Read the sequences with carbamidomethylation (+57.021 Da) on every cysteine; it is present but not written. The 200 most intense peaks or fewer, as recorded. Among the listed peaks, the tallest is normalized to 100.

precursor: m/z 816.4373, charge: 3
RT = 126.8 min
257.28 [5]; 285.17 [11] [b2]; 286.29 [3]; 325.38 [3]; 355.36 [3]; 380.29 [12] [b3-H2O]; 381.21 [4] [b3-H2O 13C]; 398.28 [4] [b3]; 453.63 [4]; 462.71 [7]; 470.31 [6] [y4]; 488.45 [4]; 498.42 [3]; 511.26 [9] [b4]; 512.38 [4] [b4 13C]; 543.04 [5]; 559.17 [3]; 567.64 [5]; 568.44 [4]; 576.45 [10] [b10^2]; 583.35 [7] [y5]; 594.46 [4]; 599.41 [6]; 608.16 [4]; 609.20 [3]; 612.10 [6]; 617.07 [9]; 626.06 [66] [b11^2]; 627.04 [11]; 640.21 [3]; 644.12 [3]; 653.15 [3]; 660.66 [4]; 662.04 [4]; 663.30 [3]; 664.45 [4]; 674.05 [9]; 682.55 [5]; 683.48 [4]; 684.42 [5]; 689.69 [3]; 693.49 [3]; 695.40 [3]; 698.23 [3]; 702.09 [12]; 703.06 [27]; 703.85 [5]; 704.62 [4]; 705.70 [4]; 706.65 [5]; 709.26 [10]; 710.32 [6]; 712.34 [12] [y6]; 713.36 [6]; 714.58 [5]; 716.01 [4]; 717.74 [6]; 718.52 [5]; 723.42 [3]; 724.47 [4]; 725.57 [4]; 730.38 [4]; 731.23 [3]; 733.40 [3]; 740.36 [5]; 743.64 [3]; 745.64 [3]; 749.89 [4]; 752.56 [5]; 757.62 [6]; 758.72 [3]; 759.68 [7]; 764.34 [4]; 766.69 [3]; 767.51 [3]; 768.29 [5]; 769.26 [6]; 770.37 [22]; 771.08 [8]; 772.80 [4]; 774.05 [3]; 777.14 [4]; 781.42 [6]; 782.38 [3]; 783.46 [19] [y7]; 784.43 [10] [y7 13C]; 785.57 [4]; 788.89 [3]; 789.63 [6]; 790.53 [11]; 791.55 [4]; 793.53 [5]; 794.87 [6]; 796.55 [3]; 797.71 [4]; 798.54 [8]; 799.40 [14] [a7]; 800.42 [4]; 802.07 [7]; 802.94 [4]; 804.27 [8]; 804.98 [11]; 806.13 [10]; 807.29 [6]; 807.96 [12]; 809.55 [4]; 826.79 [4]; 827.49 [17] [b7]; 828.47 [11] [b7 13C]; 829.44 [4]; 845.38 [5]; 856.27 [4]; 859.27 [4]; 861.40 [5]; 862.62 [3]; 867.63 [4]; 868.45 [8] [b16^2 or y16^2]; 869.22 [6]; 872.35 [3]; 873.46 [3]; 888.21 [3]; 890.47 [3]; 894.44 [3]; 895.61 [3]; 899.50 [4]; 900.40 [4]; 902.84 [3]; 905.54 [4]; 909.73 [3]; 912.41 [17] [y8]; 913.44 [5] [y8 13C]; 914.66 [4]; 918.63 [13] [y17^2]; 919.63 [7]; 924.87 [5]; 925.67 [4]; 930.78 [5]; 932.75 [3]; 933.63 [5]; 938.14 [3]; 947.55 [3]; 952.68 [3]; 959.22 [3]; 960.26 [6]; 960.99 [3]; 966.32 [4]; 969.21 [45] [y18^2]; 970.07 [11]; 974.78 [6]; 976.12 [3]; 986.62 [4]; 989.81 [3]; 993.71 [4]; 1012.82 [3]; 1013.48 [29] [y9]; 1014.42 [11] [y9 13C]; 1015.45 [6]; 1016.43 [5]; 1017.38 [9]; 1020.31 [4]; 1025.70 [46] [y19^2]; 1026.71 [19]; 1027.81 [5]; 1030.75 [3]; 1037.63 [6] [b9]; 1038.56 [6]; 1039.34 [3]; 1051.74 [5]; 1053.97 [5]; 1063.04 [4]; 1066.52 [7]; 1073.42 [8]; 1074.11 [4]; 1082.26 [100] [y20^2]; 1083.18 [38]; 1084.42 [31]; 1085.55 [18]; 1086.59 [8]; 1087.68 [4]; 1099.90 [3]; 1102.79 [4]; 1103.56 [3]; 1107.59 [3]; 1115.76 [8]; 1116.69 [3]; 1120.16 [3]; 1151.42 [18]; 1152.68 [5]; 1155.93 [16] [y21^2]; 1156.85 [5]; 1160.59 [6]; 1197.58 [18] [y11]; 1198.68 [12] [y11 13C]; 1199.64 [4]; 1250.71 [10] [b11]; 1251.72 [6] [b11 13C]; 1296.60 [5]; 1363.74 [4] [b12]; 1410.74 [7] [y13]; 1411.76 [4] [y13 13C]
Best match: HFLITTNPLNVLATEAELDHAK, almost certain, 99%
Formula: C110H175N29O34; Monoisotopic mass: 2446.2856 Da; Intensity explained: 38%; Bond coverage: 16 of 21; Measured neutral mass: 2446.290 Da; Order taken from the database: T6-N7, P8-L9, D19-K22

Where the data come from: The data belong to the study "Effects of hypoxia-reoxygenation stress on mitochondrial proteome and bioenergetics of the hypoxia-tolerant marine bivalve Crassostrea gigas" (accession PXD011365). organism=Magallana gigas. The peptides come from proteins digested with trypsin. Frag. method: CID. MS2 resolution: low (0.5 m/z tolerance).